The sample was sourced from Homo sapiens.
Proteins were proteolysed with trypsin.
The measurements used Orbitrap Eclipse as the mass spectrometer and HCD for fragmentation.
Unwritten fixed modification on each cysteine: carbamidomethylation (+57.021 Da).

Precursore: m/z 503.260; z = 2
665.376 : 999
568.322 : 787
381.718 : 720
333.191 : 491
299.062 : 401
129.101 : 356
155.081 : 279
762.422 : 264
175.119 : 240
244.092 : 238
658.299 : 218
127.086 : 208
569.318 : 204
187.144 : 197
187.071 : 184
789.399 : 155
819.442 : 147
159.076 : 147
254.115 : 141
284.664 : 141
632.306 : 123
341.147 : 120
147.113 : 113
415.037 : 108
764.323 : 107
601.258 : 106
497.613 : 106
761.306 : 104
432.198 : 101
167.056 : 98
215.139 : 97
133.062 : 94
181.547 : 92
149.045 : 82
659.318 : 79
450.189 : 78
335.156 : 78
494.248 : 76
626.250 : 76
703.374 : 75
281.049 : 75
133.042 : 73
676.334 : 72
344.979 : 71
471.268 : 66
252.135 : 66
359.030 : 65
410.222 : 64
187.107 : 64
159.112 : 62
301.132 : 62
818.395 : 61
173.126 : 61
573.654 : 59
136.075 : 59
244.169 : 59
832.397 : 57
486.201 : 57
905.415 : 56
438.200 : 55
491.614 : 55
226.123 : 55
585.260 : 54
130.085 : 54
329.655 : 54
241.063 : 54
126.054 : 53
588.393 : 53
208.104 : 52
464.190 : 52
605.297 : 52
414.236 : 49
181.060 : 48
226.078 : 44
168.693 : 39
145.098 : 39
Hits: {"DAGPPPGAAPR": 0.99}
PTMs: none | Monoisotopic mass: 1004.5039 Da | Explained intensity: 50% | Bond coverage: 6 of 10 | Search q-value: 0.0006 | Protein: Beta-1,3-N-acetylglucosaminyltransferase lunatic fringe (LFNG, Q8NES3) | Protein positions: 87-97 | Organism: Homo sapiens | Order not shown by the fragments: D1-A2, G7-P10
Peak assignments: int(GP-CO) at 127.086; int(GP) at 155.081; a2 at 159.076; y1 at 175.119; b2 at 187.071; b3 at 244.092; int(GPP) at 252.135; y6^2 at 284.664; y7^2 at 333.191; b4 at 341.147; y8^2 at 381.718; y9^2 at 410.222; b5 at 438.200; y5 at 471.268; parent-H2O^2 at 494.248; y6 at 568.322; y7 at 665.376; y8 at 762.422; y9 at 819.442